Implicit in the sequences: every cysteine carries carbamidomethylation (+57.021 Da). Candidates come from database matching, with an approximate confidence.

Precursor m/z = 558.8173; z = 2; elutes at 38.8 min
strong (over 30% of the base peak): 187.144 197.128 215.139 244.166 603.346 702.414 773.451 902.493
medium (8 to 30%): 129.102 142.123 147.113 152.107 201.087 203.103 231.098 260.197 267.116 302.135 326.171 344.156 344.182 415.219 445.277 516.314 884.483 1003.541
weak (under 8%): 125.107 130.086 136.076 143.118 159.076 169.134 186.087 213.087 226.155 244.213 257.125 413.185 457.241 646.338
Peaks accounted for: 147.11 y1; 260.20 y2; 445.28 y4; 516.31 y5; 603.35 y6; 702.41 y7; 773.45 y8; 902.49 y9; 1003.54 y10; 215.14 b2; 344.18 b3; 415.22 b4; 129.10 y1-H2O; 130.09 y1-NH3; 884.48 y9-H2O; 197.13 b2-H2O; 326.17 b3-H2O; 187.14 a2; 159.08 int SA; 186.09 int GQ; 201.09 int EA; 203.10 int TE-CO; 213.09 int TE-H2O; 231.10 int TE; 257.13 int AGQ; 302.14 int TEA; 344.16 int SAGQ
Candidate sequences:
  LTEAVSAGQIK 99%
PTMs: none
Molecular formula: C48H85N13O17
Error: +1.3 ppm
Matched intensity: 83%
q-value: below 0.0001
Order not fixed by the main ion series: G8-Q9

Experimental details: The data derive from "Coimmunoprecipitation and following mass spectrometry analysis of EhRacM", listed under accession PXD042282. The sample under study is from Entamoeba histolytica HM-1:IMSS. Recorded for this sample: strain: HM-1:IMSS; material: trophozoites; genotype: HA-EhRacM overexpression; treatment: DSP crosslinking; medium: BIS medium; extract: anti-HA co-immunoprecipitation eluate. Proteolysis: trypsin. Spectra from Orbitrap Fusion Lumos.